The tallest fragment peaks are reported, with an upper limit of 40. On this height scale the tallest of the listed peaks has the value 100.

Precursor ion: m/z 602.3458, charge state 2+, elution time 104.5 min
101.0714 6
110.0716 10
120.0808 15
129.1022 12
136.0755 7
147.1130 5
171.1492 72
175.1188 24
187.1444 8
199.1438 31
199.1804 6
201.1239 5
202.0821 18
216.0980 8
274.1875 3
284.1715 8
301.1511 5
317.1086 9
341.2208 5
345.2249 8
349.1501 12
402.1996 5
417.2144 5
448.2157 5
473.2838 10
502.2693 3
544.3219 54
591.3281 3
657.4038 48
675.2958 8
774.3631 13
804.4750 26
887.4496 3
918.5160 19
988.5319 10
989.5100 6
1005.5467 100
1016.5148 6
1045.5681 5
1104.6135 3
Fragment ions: 1005.55 y9+; 171.15 a2+; 544.32 y5+; 657.40 y6+; 199.14 b2+; 804.48 y7+; 175.12 y1+; 918.52 y8+; 202.08 int. SN; 120.08 Imm-F; 349.15 int. SNF; 473.28 y4+; 345.22 y3+; 101.07 Imm-Q; 301.15 int. VSN; 448.22 int. VSNF; 274.19 y2+; 1104.61 y10+
Suggested sequence: VVSNFIAQAVR (0.99)
Modified residues: none | Theoretical neutral mass: 1202.6772 Da | Error: -0.1 ppm | Share of listed intensity explained: 75% | Measured neutral mass: 1202.677 Da | Order taken from the database: none

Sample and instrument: The peptides result from digestion with trypsin. Spectra were acquired on Q Exactive.